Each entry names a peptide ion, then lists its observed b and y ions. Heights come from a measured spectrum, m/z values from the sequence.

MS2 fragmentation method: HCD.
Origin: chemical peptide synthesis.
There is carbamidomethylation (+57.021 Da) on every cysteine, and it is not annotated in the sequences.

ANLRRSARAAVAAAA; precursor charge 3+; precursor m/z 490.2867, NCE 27
161.092 43 y(2)
232.129 3 y(3)
306.190 4 b(5)++
455.272 4 b(4)
611.374 12 b(5)
619.365 30 b(12)++
654.884 100 b(13)++
690.403 60 b(14)++
699.408 8 y(14)++

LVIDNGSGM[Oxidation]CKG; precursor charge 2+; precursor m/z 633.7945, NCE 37
204.134 12 y(2)
213.160 100 b(2)
326.244 2 b(3)
364.165 31 y(3)
441.271 3 b(4)
511.200 9 y(4)
568.222 22 y(5)
655.254 15 y(6)
712.275 30 y(7)
826.318 34 y(8)
941.345 53 y(9)
1054.429 39 y(10)
1153.498 4 y(11)

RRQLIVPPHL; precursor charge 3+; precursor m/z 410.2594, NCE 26
132.102 5 y(1)
221.138 1 b(3)++
269.161 7 y(2)
277.680 1 b(4)++
334.222 6 b(5)++
366.214 2 y(3)
383.756 100 b(6)++
432.282 18 b(7)++
463.266 6 y(4)
480.809 50 b(8)++
549.338 13 b(9)++
562.335 1 y(5)
766.505 1 b(6)

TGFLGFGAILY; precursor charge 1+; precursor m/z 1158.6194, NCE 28
295.165 8 y(2)
306.145 18 b(3)
408.249 3 y(3)
419.229 10 b(4)
476.250 15 b(5)
623.319 25 b(6)
680.340 12 b(7)
740.398 7 y(7)
751.377 100 b(8)
853.482 5 y(8)
864.461 75 b(9)
977.545 22 b(10)

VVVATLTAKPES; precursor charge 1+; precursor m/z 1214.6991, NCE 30
199.144 42 b(2)
298.213 50 b(3)
332.145 51 y(3)
460.240 100 y(4)
470.297 92 b(5)
531.277 26 y(5)
583.381 55 b(6)
632.325 33 y(6)
684.429 60 b(7)
745.409 12 y(7)
755.466 30 b(8)
846.457 8 y(8)
883.561 17 b(9)
917.494 7 y(9)
980.614 18 b(10)
1016.562 9 y(10)
1109.656 14 b(11)

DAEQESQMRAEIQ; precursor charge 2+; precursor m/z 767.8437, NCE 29
147.076 100 y(1)
187.071 32 b(2)
260.160 50 y(2)
316.114 29 b(3)
389.203 1 y(3)
444.173 12 b(4)
460.240 3 y(4)
538.227 5 b(9)++
573.215 18 b(5)
573.746 5 b(10)++
610.290 4 y(10)++
616.341 30 y(5)
638.267 5 b(11)++
660.247 4 b(6)
674.812 2 y(11)++
694.809 1 b(12)++
747.382 34 y(6)
788.306 2 b(7)
875.440 20 y(7)
919.346 3 b(8)
962.472 69 y(8)
1075.447 12 b(9)
1091.515 45 y(9)
1146.484 8 b(10)
1219.574 14 y(10)
1275.527 43 b(11)
1348.616 2 y(11)
1388.611 17 b(12)

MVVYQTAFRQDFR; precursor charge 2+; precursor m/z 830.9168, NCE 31
175.119 10 y(1)
231.116 15 b(2)
322.187 100 y(2)
330.185 8 b(3)
493.248 1 b(4)
565.273 1 y(4)
666.328 1 y(10)++
715.862 4 y(11)++
765.397 1 y(12)++
1096.561 2 b(9)
1339.646 55 b(11)
1486.715 2 b(12)

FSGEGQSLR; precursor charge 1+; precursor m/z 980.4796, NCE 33
175.119 89 y(1)
235.108 5 b(2)
288.203 15 y(2)
375.235 12 y(3)
421.172 18 b(4)
560.315 100 y(5)
606.252 14 b(6)
693.284 9 b(7)
806.368 9 b(8)
833.411 7 y(8)

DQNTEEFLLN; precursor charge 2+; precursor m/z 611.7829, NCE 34
133.061 100 y(1)
244.093 16 b(2)
246.145 32 y(2)
358.136 3 b(3)
359.229 2 y(3)
459.183 4 b(4)
506.297 1 y(4)
588.226 2 b(5)
717.269 6 b(6)
864.337 6 b(7)
977.421 3 b(8)

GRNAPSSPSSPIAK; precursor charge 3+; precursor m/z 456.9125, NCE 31
147.113 35 y(1)
218.150 19 y(2)
248.635 29 b(5)++
292.151 10 b(6)++
335.667 12 b(7)++
350.205 100 y(7)++
399.210 58 b(4)
428.287 29 y(4)
496.263 8 b(5)
515.319 15 y(5)
583.295 28 b(6)
602.351 57 y(6)
670.327 48 b(7)
699.404 96 y(7)
786.436 15 y(8)